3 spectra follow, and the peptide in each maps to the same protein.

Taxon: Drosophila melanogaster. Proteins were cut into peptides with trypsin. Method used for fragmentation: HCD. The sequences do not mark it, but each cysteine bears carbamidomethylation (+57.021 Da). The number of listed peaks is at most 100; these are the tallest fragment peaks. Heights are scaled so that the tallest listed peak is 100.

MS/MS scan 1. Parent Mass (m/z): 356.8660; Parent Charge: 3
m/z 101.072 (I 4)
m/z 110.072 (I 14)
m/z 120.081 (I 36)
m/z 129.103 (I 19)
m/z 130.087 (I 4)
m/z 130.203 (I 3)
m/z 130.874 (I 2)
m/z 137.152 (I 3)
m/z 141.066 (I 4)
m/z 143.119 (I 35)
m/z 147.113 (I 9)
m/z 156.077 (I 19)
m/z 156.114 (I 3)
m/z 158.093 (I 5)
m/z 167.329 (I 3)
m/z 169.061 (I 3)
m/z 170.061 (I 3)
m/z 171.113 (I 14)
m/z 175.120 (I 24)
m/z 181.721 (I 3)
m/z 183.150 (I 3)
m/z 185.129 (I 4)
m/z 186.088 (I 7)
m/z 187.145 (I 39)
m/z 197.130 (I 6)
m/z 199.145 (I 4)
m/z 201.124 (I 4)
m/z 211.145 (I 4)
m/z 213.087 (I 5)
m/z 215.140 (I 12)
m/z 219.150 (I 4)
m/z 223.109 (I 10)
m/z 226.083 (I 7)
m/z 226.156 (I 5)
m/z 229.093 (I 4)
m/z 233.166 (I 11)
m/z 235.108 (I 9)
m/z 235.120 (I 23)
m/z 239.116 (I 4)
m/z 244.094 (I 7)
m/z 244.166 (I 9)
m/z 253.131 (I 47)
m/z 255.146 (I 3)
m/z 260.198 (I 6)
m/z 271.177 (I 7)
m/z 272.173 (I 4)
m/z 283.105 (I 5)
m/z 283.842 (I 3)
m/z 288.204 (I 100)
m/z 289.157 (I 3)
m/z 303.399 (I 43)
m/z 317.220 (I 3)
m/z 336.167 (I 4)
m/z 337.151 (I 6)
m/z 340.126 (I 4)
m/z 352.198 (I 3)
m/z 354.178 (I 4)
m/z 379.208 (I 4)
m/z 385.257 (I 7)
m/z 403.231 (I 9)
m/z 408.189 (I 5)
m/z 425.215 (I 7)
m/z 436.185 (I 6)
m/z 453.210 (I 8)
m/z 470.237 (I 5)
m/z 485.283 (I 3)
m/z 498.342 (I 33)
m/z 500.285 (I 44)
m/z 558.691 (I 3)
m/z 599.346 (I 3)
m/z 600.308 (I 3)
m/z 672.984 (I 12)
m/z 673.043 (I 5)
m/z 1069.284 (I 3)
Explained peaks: 175.120 (y_1), 288.204 (y_2), 403.231 (y_3), 500.285 (y_4), 171.113 (b_2), 470.237 (b_5), 158.093 (y_1-NH3), 271.177 (y_2-NH3), 453.210 (b_5-NH3), 143.119 (a_2), 425.215 (int. NNVP)
Plausible peptides:
1) GIANNVPDLR [0.99]

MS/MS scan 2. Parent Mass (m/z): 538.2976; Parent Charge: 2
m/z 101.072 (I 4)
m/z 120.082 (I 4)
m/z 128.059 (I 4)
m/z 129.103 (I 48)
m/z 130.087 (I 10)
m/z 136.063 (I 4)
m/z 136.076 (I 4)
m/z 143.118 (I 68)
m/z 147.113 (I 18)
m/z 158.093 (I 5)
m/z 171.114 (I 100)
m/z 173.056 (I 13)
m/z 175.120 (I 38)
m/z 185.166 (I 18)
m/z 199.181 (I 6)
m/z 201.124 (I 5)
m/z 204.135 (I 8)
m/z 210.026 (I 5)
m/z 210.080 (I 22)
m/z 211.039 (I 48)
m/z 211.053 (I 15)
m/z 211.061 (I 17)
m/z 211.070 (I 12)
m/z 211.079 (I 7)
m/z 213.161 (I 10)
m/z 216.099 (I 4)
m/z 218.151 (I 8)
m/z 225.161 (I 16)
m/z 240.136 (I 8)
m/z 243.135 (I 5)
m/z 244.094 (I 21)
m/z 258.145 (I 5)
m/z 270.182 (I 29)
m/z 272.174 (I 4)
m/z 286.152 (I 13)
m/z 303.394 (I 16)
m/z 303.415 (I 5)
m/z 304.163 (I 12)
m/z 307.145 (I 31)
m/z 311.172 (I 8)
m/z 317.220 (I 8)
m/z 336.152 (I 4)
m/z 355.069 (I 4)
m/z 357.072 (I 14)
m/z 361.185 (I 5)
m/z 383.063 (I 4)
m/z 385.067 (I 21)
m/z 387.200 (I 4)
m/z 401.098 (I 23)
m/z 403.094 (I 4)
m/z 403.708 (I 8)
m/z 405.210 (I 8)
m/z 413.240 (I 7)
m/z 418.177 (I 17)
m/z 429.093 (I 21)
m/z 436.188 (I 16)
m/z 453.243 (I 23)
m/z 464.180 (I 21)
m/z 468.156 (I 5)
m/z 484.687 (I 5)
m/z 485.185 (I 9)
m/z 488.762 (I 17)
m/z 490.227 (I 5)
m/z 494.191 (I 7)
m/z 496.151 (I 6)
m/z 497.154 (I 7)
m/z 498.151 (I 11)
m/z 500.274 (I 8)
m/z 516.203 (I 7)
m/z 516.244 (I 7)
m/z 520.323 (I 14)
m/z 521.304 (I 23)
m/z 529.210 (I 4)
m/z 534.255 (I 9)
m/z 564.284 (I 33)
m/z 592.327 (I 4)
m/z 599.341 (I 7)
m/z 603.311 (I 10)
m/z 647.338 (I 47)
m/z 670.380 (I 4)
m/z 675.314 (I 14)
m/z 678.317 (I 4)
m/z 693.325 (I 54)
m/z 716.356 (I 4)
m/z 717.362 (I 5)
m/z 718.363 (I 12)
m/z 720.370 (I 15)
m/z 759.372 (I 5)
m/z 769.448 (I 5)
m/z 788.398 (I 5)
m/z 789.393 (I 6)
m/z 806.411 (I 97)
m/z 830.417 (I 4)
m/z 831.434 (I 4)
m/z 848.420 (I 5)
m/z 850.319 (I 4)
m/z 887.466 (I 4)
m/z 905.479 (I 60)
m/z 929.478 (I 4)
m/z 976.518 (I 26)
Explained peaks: 147.113 (y_1), 307.145 (y_2), 436.188 (y_3), 564.284 (y_4), 693.325 (y_5), 806.411 (y_6), 403.708 (y_6++), 905.479 (y_7), 453.243 (y_7++), 976.518 (y_8), 488.762 (y_8++), 171.114 (b_2), 270.182 (b_3), 769.448 (b_7), 929.478 (b_8), 129.103 (y_1-H2O), 130.087 (y_1-NH3), 418.177 (y_3-H2O), 675.314 (y_5-H2O), 788.398 (y_6-H2O), 887.466 (y_7-H2O), 143.118 (a_2), 185.166 (int. VL-CO), 213.161 (int. VL), 240.136 (int. EK-H2O), 243.135 (int. LE), 258.145 (int. EK), 413.240 (int. AVLE), 500.274 (int. LEKE)
Plausible peptides:
1) VAVLEKECK [0.99]

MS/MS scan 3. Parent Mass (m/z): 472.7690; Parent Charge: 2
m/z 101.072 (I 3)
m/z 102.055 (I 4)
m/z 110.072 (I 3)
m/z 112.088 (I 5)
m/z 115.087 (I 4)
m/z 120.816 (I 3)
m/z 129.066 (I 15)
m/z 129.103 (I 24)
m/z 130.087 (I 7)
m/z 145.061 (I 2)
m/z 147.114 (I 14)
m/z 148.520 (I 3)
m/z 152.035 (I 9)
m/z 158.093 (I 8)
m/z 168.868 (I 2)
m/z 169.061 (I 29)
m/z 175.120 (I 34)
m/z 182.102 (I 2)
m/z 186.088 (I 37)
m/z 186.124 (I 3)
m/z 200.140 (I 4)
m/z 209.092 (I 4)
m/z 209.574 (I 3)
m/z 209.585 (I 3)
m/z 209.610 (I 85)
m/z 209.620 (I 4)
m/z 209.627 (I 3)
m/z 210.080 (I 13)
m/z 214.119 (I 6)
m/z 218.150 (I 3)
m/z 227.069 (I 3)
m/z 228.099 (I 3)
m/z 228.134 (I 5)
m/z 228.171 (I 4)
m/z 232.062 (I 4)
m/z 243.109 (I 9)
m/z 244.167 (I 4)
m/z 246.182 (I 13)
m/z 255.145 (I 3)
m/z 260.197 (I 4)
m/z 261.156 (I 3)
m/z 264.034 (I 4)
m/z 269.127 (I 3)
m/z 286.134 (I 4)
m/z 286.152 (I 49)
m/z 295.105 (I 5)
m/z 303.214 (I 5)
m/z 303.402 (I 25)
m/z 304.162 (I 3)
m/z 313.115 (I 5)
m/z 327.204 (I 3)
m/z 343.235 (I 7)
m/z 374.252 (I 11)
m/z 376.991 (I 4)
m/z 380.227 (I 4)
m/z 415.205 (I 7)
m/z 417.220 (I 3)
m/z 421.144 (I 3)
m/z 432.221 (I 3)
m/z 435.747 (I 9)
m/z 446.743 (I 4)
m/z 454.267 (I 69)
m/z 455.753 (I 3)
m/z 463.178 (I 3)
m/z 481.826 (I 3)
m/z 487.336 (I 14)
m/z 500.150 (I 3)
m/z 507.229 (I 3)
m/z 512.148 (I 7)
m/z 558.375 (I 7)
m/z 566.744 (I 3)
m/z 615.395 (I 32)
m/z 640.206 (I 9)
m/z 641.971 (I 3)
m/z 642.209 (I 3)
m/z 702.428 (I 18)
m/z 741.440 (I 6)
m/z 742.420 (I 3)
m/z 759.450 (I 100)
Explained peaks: 175.120 (y_1), 303.214 (y_2), 374.252 (y_3), 487.336 (y_4), 558.375 (y_5), 615.395 (y_6), 702.428 (y_7), 759.450 (y_8), 380.227 (y_8++), 186.088 (b_2), 243.109 (b_3), 741.440 (y_8-H2O), 742.420 (y_8-NH3), 435.747 (y_9-NH3++), 169.061 (b_2-NH3), 313.115 (b_4-NH3), 158.093 (a_2), 101.072 (Q immonium), 112.088 (R-NH3 immonium)
Plausible peptides:
1) GQGSGALAKR [0.99]

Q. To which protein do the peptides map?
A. L-2-hydroxyglutarate dehydrogenase, mitochondrial (L2HGDH, Q9VJ28).

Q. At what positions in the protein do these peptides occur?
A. VAVLEKECK (70-78), GIANNVPDLR (150-159), GQGSGALAKR (412-421).

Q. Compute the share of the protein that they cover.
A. Coverage by residue: 29 of 455 (6%).